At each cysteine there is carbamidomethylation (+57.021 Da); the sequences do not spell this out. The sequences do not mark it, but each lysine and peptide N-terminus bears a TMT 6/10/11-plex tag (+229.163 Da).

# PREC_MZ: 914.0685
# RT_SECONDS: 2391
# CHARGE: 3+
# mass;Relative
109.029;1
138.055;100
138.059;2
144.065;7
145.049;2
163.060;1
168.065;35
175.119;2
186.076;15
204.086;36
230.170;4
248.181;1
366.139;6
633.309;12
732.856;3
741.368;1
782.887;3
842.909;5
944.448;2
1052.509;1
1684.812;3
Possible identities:
- N[Glycan:HexNAc3Hex4]FTAADWGQSR selected as M+1 - 0.90
Source protein: Collagen alpha-1(VI) chain (COL6A1, P12109); Protein's organism: Homo sapiens; Observed mass: 2739.184 Da (M+1 peak); Residues the ladder does not order: N1-D6, W7-S10
Fragment matches: 138.055 oxonium HexNAc fragment, 204.086 oxonium HexNAc, 168.065 oxonium HexNAc-2H2O, 186.076 oxonium HexNAc-H2O, 633.309 y5, 144.065 oxonium HexNAc fragment, 366.139 oxonium HexHexNAc, 842.909 Y1(2+), 230.170 tag ion, 1684.812 Y1, 175.119 y1, 944.448 Y2(2+), 741.368 Y0(2+)

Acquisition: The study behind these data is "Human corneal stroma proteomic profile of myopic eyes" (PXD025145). The sample was sourced from Homo sapiens. Recorded for this sample: run type: fraction series; material: corneal stroma tissue (surgical lenticule); clinical group: myopia; tmt channels: low myopia (3 pools) and high myopia (3 pools); fraction: fraction 8. The digesting enzyme was trypsin. Instrument: Q Exactive (fragmentation by HCD).